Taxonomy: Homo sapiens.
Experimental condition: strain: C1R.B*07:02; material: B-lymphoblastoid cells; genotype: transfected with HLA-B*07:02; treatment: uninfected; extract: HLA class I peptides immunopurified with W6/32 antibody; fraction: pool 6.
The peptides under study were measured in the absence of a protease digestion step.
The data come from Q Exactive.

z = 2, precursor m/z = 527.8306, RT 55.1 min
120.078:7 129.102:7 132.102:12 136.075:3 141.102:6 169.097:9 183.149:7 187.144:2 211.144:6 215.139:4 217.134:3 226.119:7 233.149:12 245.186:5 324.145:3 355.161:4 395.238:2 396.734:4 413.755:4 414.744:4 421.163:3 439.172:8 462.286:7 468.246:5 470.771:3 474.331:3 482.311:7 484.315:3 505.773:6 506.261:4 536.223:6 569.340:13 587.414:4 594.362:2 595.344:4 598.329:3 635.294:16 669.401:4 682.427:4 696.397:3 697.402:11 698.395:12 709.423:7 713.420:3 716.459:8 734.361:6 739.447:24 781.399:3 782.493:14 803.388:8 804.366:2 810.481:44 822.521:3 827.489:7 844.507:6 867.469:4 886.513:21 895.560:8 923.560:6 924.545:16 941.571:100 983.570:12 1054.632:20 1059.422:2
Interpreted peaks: 132.102 is y1 +L, 233.149 is y2 +T, 474.331 is y4 +KL, 587.414 is y5 +L, 716.459 is y6 +E, 844.507 is y7 +Q, 941.571 is y8 +P, 211.144 is b2 +LP, 468.246 is b4 +QE, 709.423 is b6 +LK, 822.521 is b7 +L, 923.560 is b8 +T, 462.286 is b8++, 215.139 is y2-H2O, 827.489 is y7-NH3, 413.755 is y7-H2O++, 924.545 is y8-NH3, 183.149 is a2, 895.560 is a8, 355.161 is int PQE, 484.315 is int ELKL
Likeliest peptide: LPQELKLTL
Confidence: 99%
Alternatives: nothing close
Elemental formula: C49H87N11O14 | Precursor error: +3.1 ppm | Matched intensity: 41% | Cleavages seen: 8 of 8 | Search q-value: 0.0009 | Protein match: Prorelaxin H2 (RLN2, P04090) | Taxon: Homo sapiens | Neutral mass: 1053.647 Da
Probable co-eluting peptide: APFGLSPPRL, 2+, precursor 527.81. Ions: 169.097 is b2, 482.311 is y4, 569.340 is y5, 682.427 is y6, 739.447 is y7, 886.513 is y8, 983.570 is y9